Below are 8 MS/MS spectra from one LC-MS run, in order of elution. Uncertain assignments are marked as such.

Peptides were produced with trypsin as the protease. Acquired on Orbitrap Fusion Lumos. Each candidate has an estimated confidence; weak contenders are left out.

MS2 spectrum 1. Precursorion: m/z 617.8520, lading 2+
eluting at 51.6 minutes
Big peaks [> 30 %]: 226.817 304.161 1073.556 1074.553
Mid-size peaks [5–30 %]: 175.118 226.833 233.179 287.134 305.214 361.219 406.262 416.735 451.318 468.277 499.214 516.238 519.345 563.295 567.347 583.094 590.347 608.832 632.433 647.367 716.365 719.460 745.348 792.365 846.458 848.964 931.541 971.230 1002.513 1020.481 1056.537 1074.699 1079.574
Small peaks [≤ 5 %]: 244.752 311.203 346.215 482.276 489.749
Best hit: [TMTpro]-TLLSPDER
Assignment confidence: 0.99
Next best: none in contention
Modified residues: a TMTpro tag on the N-terminus | Bonds covered: 6 of 7 | Peptide ends: one end was not made by the enzyme
Fragment annotation: {"175.118": "y1", "287.134": "y2-NH3", "304.161": "y2", "305.214": "cleaved tag", "406.262": "b1", "499.214": "y4-NH3", "516.238": "y4", "519.345": "b2", "632.433": "b3", "719.460": "b4", "931.541": "b6"}

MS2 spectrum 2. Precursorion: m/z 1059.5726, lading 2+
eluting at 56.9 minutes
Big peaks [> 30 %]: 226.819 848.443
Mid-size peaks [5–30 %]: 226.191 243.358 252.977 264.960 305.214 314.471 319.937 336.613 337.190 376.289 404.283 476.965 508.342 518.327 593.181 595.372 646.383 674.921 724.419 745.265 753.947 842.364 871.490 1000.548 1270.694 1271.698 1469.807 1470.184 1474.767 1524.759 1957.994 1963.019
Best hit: [TMTpro]-VNQSN[Deamidated]GTIQFESGK[TMTpro]
Assignment confidence: 0.90
Next best: none in contention
Modified residues: a TMTpro tag on the N-terminus, deamidation on N5 and a TMTpro tag on K14 | Bonds covered: 8 of 13 | Protein: DUF4097 domain-containing protein (Bd2093, Q6MLC0)
Fragment annotation: {"305.214": "cleaved tag", "376.289": "a1", "404.283": "b1", "508.342": "y2", "518.327": "b2", "595.372": "y3", "646.383": "b3", "724.419": "y4", "848.443": "b5", "871.490": "y5", "1270.694": "y9", "1271.698": "y9+i"}

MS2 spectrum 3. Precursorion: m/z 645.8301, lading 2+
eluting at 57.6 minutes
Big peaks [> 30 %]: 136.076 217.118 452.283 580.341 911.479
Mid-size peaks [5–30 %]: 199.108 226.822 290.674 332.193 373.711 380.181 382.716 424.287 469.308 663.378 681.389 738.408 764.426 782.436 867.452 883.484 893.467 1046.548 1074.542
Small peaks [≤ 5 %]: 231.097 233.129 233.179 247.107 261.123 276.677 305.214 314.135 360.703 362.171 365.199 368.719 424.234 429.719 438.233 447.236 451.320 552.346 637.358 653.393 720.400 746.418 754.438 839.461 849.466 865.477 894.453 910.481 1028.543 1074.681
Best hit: [TMTpro]-FQTTEYPT
Assignment confidence: 0.99
Next best: none in contention
Modified residues: a TMTpro tag on the N-terminus | Bonds covered: 6 of 7 | Peptide ends: one end was not made by the enzyme
Fragment annotation: {"136.076": "imm Y", "199.108": "y2-H2O", "217.118": "y2", "231.097": "int. TE", "233.129": "int. YP-CO", "261.123": "int. YP", "305.214": "cleaved tag", "362.171": "y3-H2O", "380.181": "y3", "424.287": "a1", "452.283": "b1", "552.346": "a2", "580.341": "b2", "653.393": "a3", "663.378": "b3-H2O", "681.389": "b3", "754.438": "a4", "764.426": "b4-H2O", "782.436": "b4", "883.484": "a5", "893.467": "b5-H2O", "894.453": "b5-NH3", "911.479": "b5", "1046.548": "a6", "1074.542": "b6"}

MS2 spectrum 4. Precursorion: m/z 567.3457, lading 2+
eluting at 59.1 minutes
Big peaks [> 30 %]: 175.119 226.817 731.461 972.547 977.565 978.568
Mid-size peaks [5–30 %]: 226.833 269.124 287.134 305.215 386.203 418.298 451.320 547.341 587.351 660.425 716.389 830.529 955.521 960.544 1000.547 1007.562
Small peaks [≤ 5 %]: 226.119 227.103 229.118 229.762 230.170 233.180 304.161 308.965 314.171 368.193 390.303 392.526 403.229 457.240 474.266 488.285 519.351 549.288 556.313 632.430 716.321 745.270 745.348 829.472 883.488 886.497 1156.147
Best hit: [TMTpro]-IQ[Deamidated]IAVER
Assignment confidence: 0.99
Next best: none in contention
Modified residues: a TMTpro tag on the N-terminus and deamidation on Q2 | Bonds covered: 6 of 6 | Protein: Large ribosomal subunit protein bL9 (rplI, Q6MRP1)
Fragment annotation: {"175.119": "y1", "287.134": "y2-NH3", "304.161": "y2", "305.215": "cleaved tag", "314.171": "int. Q[Deamidated]IA", "386.203": "y3-NH3", "390.303": "a1", "403.229": "y3", "418.298": "b1", "457.240": "y4-NH3", "474.266": "y4", "547.341": "b2", "587.351": "y5", "632.430": "a3", "660.425": "b3", "716.389": "y6", "731.461": "b4", "830.529": "b5"}

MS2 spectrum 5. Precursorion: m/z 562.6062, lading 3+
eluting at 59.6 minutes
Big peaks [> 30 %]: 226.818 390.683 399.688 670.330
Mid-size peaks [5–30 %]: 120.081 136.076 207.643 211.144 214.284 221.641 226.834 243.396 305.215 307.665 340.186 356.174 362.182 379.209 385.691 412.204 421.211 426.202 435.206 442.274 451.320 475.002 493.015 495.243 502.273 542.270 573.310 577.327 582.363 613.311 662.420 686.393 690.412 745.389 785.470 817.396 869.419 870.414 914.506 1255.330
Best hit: [TMTpro]-HGDD[Dehydrated]SAFGAYFGR
Assignment confidence: 0.75
Next best: [TMTpro]-HGD[Dehydrated]DSAFGAYFGR, 0.10
The doubt is over which residue is modified.
Protein: Major outer membrane protein (Bd0427, Q6MQN4)
Fragment annotation for the first candidate: {"120.081": "imm F", "136.076": "imm Y", "221.641": "b1^2", "305.215": "cleaved tag", "307.665": "b3^2", "356.174": "b4^2", "362.182": "y3-NH3", "379.209": "y3", "390.683": "b5-H2O^2", "399.688": "b5^2", "426.202": "b6-H2O^2", "435.206": "b6^2", "442.274": "b1", "542.270": "y4", "613.311": "y5", "670.330": "y6", "817.396": "y7"}

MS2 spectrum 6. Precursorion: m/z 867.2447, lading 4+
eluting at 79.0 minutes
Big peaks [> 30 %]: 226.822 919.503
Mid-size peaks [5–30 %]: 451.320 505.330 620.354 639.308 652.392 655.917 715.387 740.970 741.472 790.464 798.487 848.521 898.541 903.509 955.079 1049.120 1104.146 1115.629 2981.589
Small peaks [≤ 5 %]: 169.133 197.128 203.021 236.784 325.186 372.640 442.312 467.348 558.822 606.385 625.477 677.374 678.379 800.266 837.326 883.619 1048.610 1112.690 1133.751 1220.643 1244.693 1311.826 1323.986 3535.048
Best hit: [TMTpro]-TVN[Deamidated]GLEPVQQGEITVDGIVVNDK[TMTpro]K[TMTpro]
Assignment confidence: 0.99
Next best: none in contention
Modified residues: a TMTpro tag on the N-terminus, deamidation on N3, a TMTpro tag on K23 and a TMTpro tag on K24 | Bonds covered: 15 of 23
Fragment annotation: {"325.186": "int. PVQ", "442.312": "y2^2", "451.320": "y1", "505.330": "b2", "606.385": "y5^2", "620.354": "b3", "639.308": "int. PVQQGE", "655.917": "y6^2", "677.374": "b4", "740.970": "y8^2", "790.464": "b5", "798.487": "y9^2", "883.619": "y2", "898.541": "y11^2", "919.503": "b6", "955.079": "y12^2", "1112.690": "y4", "1115.629": "b8"}

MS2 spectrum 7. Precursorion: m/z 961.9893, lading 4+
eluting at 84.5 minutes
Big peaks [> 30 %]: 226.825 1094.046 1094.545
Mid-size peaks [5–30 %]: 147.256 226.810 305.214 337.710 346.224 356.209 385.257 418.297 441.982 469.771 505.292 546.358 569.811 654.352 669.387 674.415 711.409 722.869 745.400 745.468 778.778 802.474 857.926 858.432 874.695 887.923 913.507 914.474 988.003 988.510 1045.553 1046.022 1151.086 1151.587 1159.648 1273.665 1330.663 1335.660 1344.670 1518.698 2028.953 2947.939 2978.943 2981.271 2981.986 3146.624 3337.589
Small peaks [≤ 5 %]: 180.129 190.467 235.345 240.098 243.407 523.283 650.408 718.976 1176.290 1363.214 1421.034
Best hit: [TMTpro]-IQQQQDIDNGTLPDFISETASIRDADW[Dioxidation]K[TMTpro]
Assignment confidence: 0.40
Next best: none in contention
Fragment annotation: {"305.214": "cleaved tag", "418.297": "b1", "546.358": "b2", "669.387": "y2", "674.415": "b3", "802.474": "b4", "857.926": "y12^2", "913.507": "b5-NH3", "914.474": "y13^2", "988.003": "y14^2", "988.510": "y14^2+i", "1045.553": "b6", "1094.046": "y16^2", "1094.545": "y16^2+i", "1273.665": "b8", "1335.660": "y21-NH3^2"}

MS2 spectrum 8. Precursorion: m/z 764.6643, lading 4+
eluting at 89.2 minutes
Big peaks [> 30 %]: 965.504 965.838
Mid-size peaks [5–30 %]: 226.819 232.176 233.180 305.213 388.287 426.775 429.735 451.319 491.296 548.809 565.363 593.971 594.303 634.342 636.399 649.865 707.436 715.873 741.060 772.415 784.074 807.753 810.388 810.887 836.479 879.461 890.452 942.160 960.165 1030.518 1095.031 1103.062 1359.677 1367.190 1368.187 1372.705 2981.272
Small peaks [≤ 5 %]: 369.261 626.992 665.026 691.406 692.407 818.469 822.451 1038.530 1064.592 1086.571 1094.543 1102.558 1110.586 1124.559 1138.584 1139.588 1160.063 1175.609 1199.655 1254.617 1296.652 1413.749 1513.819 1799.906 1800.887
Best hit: [TMTpro]-K[TMTpro]DEDGNYLVDVILDEAANK[TMTpro] and a sodium ion in place of a proton (+21.982 Da), position not fixed by the fragments
Assignment confidence: 0.90
Next best: none in contention
Fragment annotation: {"305.213": "cleaved tag", "369.261": "b1^2", "426.775": "b2^2", "451.319": "y1", "491.296": "b3^2", "548.809": "b4^2", "565.363": "y2", "634.342": "b6^2", "636.399": "y3", "649.865": "y9^2", "707.436": "y4", "715.873": "b7^2", "772.415": "b8^2", "818.469": "y5-H2O", "836.479": "y5", "879.461": "b10^2", "1086.571": "y7", "1102.558": "y17^2", "1103.062": "y17^2+i", "1110.586": "b14^2", "1160.063": "y18^2", "1199.655": "y8", "1413.749": "y10"}